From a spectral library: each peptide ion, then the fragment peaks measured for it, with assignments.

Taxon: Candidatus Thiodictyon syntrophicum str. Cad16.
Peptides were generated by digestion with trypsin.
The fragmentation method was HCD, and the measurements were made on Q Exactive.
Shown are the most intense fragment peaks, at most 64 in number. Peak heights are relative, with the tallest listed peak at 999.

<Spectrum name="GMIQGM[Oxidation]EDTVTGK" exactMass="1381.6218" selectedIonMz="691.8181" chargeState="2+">
<mz_array>130.05 130.09 141.10 147.08 147.11 147.22 156.38 159.09 161.07 164.29 185.52 189.07 202.77 204.10 204.13 234.05 242.15 258.11 263.02 269.98 292.63 302.15 305.18 317.18 329.18 341.18 350.83 357.18 359.19 371.19 373.89 375.19 405.32 447.08 454.27 470.26 473.48 489.17 490.53 505.29 524.01 548.64 613.15 639.06 702.81 889.43 953.42 1080.86 1345.99 1360.49 1374.36</mz_array>
<intensity_array>94 114 91 349 104 105 120 125 123 100 91 283 114 234 252 138 223 605 126 122 141 134 345 172 167 181 129 999 210 165 143 230 142 139 145 206 152 148 148 203 152 156 174 189 172 616 976 175 195 219 237</intensity_array>
<ion>"" "y1-NH3" "" "" "y1" "" "" "" "a2" "" "" "b2" "" "" "y2" "" "" "" "" "" "" "b3" "y3" "" "" "" "" "" "int. TVTG" "" "" "y7++" "" "" "" "" "" "" "" "y5" "" "" "" "" "" "y9-CH4SO" "y9" "" "" "" ""</ion>
</Spectrum>
Reliability: confident

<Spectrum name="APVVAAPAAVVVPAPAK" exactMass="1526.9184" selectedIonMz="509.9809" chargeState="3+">
<mz_array>120.06 122.05 129.10 130.09 141.10 143.12 147.11 169.10 169.13 171.15 187.11 197.13 199.14 209.13 218.15 240.13 242.15 268.17 296.20 297.19 302.85 303.68 311.17 311.21 315.20 337.19 339.14 339.20 367.23 382.21 382.24 386.24 389.80 410.24 410.28 437.17 438.27 451.23 453.24 464.29 481.28 481.31 483.29 489.06 491.36 497.64 535.32 552.31 564.45 582.36 590.22 606.36 677.40 681.43 736.09 748.43 847.51 1028.27 1127.38 1130.15 1135.12 1210.97 1394.24 1439.57</mz_array>
<intensity_array>44 49 46 36 150 32 162 332 93 224 27 59 45 65 105 143 150 111 126 34 26 56 61 34 999 113 30 140 148 27 41 130 28 135 109 39 257 29 39 44 42 36 943 29 109 25 37 47 30 276 33 52 267 328 29 468 241 35 31 35 37 37 45 35</intensity_array>
<ion>"" "" "y1-H2O" "y1-NH3" "a2" "" "y1" "b2" "int. PV-CO" "int. VV-CO" "" "int. PV" "int. VV" "" "y2" "int. AAP" "y5++" "b3" "int. PVV" "y3-H2O" "" "" "int. AAPA" "" "y3" "int. PAPA" "" "int. VAAP" "b4" "" "" "y4" "" "" "a5" "" "b5" "" "" "" "" "" "y5" "" "" "" "int. PVVAAP" "" "" "y6" "" "b7" "b8" "y7" "" "b9" "b10" "" "" "" "" "" "" ""</ion>
</Spectrum>
Reliability: probable

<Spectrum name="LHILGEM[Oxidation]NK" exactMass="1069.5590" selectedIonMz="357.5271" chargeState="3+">
<mz_array>126.23 127.09 129.10 130.09 132.65 143.12 147.11 149.38 156.83 161.73 161.86 171.15 175.12 197.13 199.11 215.14 225.17 234.12 240.20 251.15 272.17 272.49 276.82 300.68 339.09 348.21 359.20 364.23 376.29 385.69 414.72 418.39 462.23 472.29 503.29 580.94 594.26 602.34 667.90 729.67 769.69 911.81 994.18</mz_array>
<intensity_array>68 159 291 123 70 134 218 81 73 76 73 73 423 560 111 136 467 225 102 917 244 115 154 126 146 202 162 999 112 124 162 118 195 265 127 130 180 267 156 144 129 184 148</intensity_array>
<ion>"" "" "y1-H2O" "y1-NH3" "" "" "y1" "" "" "" "" "" "" "" "" "" "" "" "" "b2" "" "" "" "" "" "" "" "b3" "" "" "" "" "" "" "" "" "y5" "" "" "" "" "" ""</ion>
</Spectrum>
Reliability: probable

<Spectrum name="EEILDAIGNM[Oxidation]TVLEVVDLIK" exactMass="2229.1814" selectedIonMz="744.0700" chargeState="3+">
<mz_array>130.09 147.11 157.13 172.07 173.13 195.08 199.18 201.12 213.09 215.14 227.18 229.12 231.08 231.10 241.08 243.13 259.09 260.20 300.16 314.17 319.11 326.17 328.19 342.20 354.17 372.18 373.28 385.12 385.24 402.14 413.24 420.15 427.26 439.26 441.27 443.21 457.23 467.25 488.31 501.21 515.23 538.29 556.30 558.24 570.31 582.28 587.38 614.30 618.26 643.33 653.32 669.38 671.33 686.45 728.34 784.41 797.48 815.49 928.57 1027.64 1128.69 1185.56 1446.79 2211.71</mz_array>
<intensity_array>72 119 35 35 39 35 73 80 32 74 81 168 33 222 213 169 611 150 171 78 89 153 40 294 304 256 150 110 34 119 80 39 37 99 112 84 44 124 252 43 32 41 162 80 105 191 267 32 72 32 174 174 235 306 31 94 69 454 999 191 198 40 32 31</intensity_array>
<ion>"y1-NH3" "y1" "" "int. GN" "int. TV-CO" "" "int. IL-CO" "int. TV" "" "int. EI-CO" "int. IL" "int. LD" "" "a2" "b2-H2O" "int. EI" "b2" "y2" "int. LDA" "int. VVD" "int. GNM[Oxidation]" "" "int. EVV" "int. ILD" "b3-H2O" "b3" "y3" "" "" "" "int. ILDA" "int. GNM[Oxidation]T" "int. VVDL" "" "int. VLEV" "int. EVVD" "" "b4-H2O" "y4" "" "" "" "" "" "" "b5-H2O" "y5" "" "" "a6" "b6-H2O" "" "b6" "y6" "" "b7" "y7-H2O" "y7" "y8" "y9" "y10" "" "y13" ""</ion>
</Spectrum>
Reliability: confident

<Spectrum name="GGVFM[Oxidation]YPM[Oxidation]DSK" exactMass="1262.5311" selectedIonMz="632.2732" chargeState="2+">
<mz_array>120.08 129.10 130.09 136.08 136.20 140.95 147.11 147.92 148.48 151.60 153.09 155.53 157.13 161.50 164.47 169.10 180.49 182.01 185.13 186.12 200.10 206.05 214.09 214.12 219.15 220.97 231.11 233.13 233.16 234.14 239.91 261.12 262.79 278.08 288.51 294.15 295.11 296.12 318.14 349.17 389.18 416.23 444.22 496.21 525.72 527.71 529.26 540.28 575.25 593.26 620.35 691.38 692.32 755.44 756.32 819.44 839.36 869.45 900.49 903.36 982.50 986.43 1050.43</mz_array>
<intensity_array>403 94 54 63 32 42 34 34 33 33 31 37 56 40 39 47 39 46 44 49 46 39 447 440 117 44 58 641 45 306 42 115 47 50 48 90 256 78 235 75 70 82 212 62 112 65 364 525 85 999 70 219 354 350 910 432 87 67 68 251 245 298 76</intensity_array>
<ion>"Imm-F" "y1-H2O" "y1-NH3" "Imm-Y" "" "" "y1" "" "" "" "" "" "" "" "" "" "" "" "" "a3" "" "" "" "b3" "" "" "" "" "" "y2" "" "" "" "" "" "" "" "" "" "y3" "" "" "b5-CH4SO" "y4" "y8++" "" "y5-CH4SO" "" "y9++" "y5" "" "" "y6-CH4SO" "" "y6" "" "y7-CH4SO" "" "" "y7" "" "y8-CH4SO" "y8"</ion>
</Spectrum>
Reliability: confident